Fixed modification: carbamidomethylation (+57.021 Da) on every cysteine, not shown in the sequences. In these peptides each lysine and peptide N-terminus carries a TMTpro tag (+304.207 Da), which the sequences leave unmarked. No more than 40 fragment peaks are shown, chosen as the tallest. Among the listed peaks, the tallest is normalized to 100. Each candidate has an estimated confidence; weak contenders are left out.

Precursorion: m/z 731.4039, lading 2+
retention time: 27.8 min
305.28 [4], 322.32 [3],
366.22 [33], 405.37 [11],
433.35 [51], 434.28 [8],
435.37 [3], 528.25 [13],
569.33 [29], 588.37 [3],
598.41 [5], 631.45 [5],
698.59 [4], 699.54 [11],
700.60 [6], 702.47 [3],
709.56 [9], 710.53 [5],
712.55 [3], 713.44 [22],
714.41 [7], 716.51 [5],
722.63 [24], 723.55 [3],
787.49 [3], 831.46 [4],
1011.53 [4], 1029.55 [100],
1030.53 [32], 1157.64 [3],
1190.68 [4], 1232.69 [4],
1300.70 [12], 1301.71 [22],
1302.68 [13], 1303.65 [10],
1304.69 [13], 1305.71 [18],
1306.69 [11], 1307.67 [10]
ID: QPTVGSTGSAPR - 99%
PTMs: only the fixed ones
Calculated mass: 1460.7908 Da
Precursor mass error: +1.7 ppm
Explained intensity: 52%
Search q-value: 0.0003
Protein match: AT-rich interactive domain-containing protein 2 (Arid2, D3ZJU0)
Position in protein: 1709-1720
Taxon: Rattus norvegicus
Residues the ladder does not order: P2-T3, V4-G5, T7-A10, P11-R12
Fragment annotation: 588.37: y6, 831.46: y9, 1029.55: y11, 433.35: b1, 631.45: b3, 787.49: b5, 1190.68: b10, 1011.53: y11-H2O, 712.55: b4-H2O, 713.44: b4-NH3, 405.37: a1, 702.47: a4, 722.63: parent-H2O^2+, 434.28: b1 iso1, 1030.53: y11 iso1

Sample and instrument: Taxonomy: Rattus norvegicus. Sample conditions: material: neurointermediate lobe of pituitary; strain: Sprague Dawley; fraction: 12. Protease used: trypsin. Spectra from Orbitrap Fusion Lumos, fragmentation method CID. Low-resolution MS/MS; allow 0.5 m/z on fragment masses.